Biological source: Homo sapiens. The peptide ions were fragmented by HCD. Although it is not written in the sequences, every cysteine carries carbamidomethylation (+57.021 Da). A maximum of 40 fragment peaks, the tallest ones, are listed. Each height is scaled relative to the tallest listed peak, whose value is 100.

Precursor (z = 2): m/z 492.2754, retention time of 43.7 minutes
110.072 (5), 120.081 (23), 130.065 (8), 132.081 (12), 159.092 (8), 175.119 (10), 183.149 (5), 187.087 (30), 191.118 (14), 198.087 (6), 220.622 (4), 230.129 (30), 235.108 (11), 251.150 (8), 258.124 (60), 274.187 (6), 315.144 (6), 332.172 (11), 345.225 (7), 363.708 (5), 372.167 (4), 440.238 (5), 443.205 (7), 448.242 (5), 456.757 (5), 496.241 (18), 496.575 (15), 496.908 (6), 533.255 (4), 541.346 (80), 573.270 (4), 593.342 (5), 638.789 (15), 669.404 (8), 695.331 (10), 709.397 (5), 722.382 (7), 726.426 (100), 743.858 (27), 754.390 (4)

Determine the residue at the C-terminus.
The residue is arginine (R).

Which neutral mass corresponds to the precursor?
982.536 Da, i.e. (m/z − 1.00728) × 2.

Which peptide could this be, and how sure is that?
AWGQPVGLR, 0.99

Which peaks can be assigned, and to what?
175.119 → y(1)
345.225 → y(3)
541.346 → y(5)
669.404 → y(6)
726.426 → y(7)
456.757 → y(8)++
258.124 → b(2)
315.144 → b(3)
443.205 → b(4)
709.397 → y(7)-NH3
448.242 → y(8)-NH3++
230.129 → a(2)
372.167 → int. WGQ
159.092 → imm W

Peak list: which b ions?
b2, b3 and b4.

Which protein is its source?
Glutamine--tRNA ligase (QARS1, P47897), residues 631 to 639.

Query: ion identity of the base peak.
The peak at m/z 726.426 is y(7): the last 7 residues (GQPVGLR), charge 1+.